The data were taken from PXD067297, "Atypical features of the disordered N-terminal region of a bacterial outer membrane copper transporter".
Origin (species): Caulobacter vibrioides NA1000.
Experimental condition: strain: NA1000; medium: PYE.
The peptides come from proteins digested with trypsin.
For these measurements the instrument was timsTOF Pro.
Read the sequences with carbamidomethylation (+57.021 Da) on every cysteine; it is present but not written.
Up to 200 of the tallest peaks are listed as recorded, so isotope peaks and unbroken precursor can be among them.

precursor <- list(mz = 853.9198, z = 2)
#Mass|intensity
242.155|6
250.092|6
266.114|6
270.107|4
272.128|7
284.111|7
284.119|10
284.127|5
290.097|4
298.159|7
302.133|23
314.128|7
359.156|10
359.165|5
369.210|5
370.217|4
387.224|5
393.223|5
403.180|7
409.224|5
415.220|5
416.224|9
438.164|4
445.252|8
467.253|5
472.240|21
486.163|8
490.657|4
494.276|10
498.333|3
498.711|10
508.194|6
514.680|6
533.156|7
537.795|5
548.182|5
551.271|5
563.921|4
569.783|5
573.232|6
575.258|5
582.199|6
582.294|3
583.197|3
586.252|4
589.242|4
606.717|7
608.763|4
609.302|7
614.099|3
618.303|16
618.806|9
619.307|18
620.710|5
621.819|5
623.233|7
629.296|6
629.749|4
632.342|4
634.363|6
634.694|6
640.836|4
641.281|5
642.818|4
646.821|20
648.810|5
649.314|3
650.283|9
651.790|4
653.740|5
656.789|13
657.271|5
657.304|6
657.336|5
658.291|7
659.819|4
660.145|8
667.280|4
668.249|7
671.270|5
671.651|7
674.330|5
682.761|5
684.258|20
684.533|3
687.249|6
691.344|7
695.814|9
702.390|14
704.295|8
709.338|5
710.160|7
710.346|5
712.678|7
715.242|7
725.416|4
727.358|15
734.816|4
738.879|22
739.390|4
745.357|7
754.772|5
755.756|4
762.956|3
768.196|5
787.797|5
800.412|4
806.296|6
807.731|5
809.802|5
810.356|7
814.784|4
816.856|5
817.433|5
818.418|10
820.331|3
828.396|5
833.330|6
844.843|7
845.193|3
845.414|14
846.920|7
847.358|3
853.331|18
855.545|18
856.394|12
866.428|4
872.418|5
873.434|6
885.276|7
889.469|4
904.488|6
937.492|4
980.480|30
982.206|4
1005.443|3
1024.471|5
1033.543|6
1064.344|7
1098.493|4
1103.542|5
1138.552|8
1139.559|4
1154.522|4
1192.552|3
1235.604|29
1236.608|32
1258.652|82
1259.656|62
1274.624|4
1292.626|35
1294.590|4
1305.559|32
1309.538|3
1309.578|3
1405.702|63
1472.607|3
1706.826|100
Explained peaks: 702.390 y7, 980.480 y9 +YD, 1138.552 y11 +SA, 569.783 y11(2+), 1235.604 y12 +P, 618.303 y12(2+), 1292.626 y13 +G, 646.821 y13(2+), 1405.702 y14 +I, 738.879 y15(2+) +A, 302.133 b3 +ETA, 415.220 b4 +I, 472.240 b5 +G, 727.358 b8 +PSA, 1005.443 b10 +YD, 609.302 y12-18(2+), 1274.624 y13-18, 284.127 b3-18, 872.418 b9-18, 387.224 a4, 845.414 precursor-17(2+), 1706.826 precursor, 618.806 y12(2+) iso1, 1139.559 y11 iso1, 1236.608 y12 iso1
Proposed peptide: ETAIGPSAYDAGTQAVR (confidence 90%)
Modifications: none; Molecular formula: C72H115N21O27; Theoretical neutral mass: 1705.8271 Da; Mass error: -1.2 ppm; Backbone bonds with an ion: 7 of 16; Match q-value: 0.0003; Protein: Two-component response regulator (CCNA_02783, A0A0H3CD37); Protein positions: 433-449; Taxon: Caulobacter vibrioides